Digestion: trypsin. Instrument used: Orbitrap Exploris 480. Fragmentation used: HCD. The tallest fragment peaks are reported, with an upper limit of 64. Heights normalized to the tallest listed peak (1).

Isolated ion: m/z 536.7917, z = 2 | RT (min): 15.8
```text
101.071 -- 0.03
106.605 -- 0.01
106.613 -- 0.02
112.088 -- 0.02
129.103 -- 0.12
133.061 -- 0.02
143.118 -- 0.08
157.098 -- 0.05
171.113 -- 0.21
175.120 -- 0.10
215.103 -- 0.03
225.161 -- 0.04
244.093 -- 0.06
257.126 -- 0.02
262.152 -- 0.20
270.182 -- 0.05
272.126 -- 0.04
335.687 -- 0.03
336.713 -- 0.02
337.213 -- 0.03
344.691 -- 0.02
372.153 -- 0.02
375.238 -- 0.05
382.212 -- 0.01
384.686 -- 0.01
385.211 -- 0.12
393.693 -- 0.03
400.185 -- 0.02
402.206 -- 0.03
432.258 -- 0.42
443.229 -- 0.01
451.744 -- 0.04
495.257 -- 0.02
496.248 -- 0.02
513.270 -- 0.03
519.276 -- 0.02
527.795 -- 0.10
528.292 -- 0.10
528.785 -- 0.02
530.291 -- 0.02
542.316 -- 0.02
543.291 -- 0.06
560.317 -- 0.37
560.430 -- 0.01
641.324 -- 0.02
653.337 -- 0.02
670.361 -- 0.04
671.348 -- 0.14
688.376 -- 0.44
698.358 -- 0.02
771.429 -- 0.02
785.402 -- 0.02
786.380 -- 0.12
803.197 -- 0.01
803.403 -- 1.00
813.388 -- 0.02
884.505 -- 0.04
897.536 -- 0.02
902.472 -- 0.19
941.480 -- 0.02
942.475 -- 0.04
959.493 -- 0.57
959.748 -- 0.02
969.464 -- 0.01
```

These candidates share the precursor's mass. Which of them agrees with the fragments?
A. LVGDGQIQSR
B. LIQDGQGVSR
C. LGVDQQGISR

LGVDQQGISR (C).

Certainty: 99%
Identified fragments: y1 175.12, y2 262.15, y3 375.24, y4 432.26, y5 560.32, y6 688.38, y6^2 344.69, y7 803.40, y7^2 402.21, y8 902.47, y8^2 451.74, y9 959.49, b2 171.11, b3 270.18, b4 385.21, b5 513.27, b6 641.32, y5-NH3 543.29, y6-H2O 670.36, y6-NH3 671.35, y6-H2O^2 335.69, y7-NH3 786.38, y7-NH3^2 393.69, y8-NH3^2 443.23, y9-H2O 941.48, y9-NH3 942.48, b5-H2O 495.26, a2 143.12, int(GV-CO) 129.10, int(GV) 157.10, int(VD) 215.10, int(DQ) 244.09, int(QQ) 257.13, int(GVD) 272.13, int(DQQ) 372.15, int(GVDQ) 400.19, immonium Q 101.07, immonium R-NH3 112.09